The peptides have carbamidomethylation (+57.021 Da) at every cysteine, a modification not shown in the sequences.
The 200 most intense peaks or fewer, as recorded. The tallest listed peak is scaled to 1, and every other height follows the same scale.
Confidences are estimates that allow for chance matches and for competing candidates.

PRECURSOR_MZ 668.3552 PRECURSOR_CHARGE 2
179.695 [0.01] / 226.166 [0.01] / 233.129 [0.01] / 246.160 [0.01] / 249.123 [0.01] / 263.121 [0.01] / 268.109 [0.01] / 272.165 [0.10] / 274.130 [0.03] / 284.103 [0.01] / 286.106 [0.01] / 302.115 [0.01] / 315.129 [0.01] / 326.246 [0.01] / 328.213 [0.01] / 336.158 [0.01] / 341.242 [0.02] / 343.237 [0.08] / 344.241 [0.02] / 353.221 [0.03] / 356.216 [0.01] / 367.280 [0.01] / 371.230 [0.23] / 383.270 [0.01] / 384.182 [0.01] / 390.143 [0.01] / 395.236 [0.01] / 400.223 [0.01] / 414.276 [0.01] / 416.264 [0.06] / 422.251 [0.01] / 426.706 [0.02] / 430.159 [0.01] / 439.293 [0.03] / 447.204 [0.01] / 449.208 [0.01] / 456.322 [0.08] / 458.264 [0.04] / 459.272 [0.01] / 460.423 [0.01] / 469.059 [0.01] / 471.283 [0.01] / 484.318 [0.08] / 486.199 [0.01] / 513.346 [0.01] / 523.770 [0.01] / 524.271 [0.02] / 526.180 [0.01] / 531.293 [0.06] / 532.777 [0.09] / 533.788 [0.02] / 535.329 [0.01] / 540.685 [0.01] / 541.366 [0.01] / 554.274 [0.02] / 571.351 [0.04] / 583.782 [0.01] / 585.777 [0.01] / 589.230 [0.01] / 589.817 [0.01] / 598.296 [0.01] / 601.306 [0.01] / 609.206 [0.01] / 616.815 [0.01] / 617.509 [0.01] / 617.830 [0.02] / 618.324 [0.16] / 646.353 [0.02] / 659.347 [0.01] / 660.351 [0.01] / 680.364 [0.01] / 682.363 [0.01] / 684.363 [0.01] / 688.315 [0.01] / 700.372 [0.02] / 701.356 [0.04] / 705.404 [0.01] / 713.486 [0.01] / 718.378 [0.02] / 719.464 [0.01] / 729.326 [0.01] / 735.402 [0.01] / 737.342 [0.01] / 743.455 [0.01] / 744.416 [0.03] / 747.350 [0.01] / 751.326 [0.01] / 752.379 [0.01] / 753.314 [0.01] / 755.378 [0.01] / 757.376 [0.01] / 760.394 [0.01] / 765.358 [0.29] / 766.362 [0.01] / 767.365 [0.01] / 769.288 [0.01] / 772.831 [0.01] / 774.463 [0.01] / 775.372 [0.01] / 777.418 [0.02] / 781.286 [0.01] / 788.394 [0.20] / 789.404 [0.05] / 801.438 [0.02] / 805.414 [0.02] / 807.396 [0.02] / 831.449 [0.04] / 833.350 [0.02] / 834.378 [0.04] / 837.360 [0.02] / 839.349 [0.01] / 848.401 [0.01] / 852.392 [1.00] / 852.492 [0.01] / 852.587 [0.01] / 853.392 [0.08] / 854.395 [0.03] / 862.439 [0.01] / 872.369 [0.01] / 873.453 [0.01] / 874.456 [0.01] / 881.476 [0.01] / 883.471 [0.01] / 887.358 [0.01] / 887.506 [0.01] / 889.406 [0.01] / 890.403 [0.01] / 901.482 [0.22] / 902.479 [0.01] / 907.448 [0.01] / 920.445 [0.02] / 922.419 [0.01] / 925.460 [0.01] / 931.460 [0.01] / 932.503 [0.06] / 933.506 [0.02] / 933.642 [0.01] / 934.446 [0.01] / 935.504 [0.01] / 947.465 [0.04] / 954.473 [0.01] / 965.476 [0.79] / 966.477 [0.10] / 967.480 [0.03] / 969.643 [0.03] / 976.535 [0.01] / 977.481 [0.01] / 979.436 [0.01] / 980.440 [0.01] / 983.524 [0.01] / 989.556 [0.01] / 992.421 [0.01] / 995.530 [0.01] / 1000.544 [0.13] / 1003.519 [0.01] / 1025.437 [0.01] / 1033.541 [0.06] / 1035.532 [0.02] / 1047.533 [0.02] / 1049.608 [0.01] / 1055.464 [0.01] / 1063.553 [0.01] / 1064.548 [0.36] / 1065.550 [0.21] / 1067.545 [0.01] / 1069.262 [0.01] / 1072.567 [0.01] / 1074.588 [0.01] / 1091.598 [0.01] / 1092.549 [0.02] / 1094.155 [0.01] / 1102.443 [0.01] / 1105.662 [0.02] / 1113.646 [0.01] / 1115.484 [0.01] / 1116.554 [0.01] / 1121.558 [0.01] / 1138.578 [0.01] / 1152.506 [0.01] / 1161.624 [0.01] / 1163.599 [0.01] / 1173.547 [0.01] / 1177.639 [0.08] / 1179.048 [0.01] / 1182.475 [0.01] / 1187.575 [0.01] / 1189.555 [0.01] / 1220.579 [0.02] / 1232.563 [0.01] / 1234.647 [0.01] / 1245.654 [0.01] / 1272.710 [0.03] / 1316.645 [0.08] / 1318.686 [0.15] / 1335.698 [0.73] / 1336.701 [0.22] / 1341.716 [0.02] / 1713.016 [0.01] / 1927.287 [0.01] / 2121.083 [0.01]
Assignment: TGIVLSM(+15.99)SDGIAR
Confidence: confident, 99%
Modifications: oxidation on M7 | Molecular formula: C55H98N16O20S | Calculated mass: 1334.6864 Da | Error: +7.1 ppm | Bonds covered: 11 of 12 | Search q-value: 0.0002 | Cleavage: one end was not made by the enzyme | Order not shown by the fragments: A12-R13
Annotated peaks:
246.160  y2
272.165  b3
326.246  internal IVL
343.237  a4
344.241  a4 M+1
353.221  b4-H2O
371.230  b4
383.270  internal GIVL
416.264  y4
426.706  y8^2
456.322  a5
484.318  b5
523.770  y10-H2O^2
524.271  y10-NH3^2
531.293  y5
532.777  y10^2
571.351  b6
601.306  y6-NH3
617.830  y12^2
618.324  y6
659.347  p-H2O^2
700.372  b7-H2O
718.378  b7
747.350  y7-H2O
765.358  y7
766.362  y7 M+1
767.365  y7 M+2
777.418  a8
788.394  y8-CH4SO
789.404  y8-CH4SO M+1
805.414  b8
834.378  y8-H2O
852.392  y8
853.392  y8 M+1
854.395  y8 M+2
901.482  y9-CH4SO
902.479  y9-CH4SO M+1
920.445  b9
947.465  y9-H2O
965.476  y9
966.477  y9 M+1
967.480  y9 M+2
977.481  b10
1000.544  y10-CH4SO
1047.533  y10-NH3
1064.548  y10
1065.550  y10 M+1
1177.639  y11
1234.647  y12
1335.698  p
1336.701  p M+1

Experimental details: Sampled organism(s): Phytophthora nicotianae. Experimental condition: material: zoospore flagella membrane fraction; time: zoospore stage; medium: V8 liquid medium, then 2% water agar for 7 days, zoospores released in water; extract: membrane-enriched (Mem-PER), SDS-PAGE gel band in-gel tryptic digest. The proteins were cleaved with trypsin. Run on timsTOF Pro.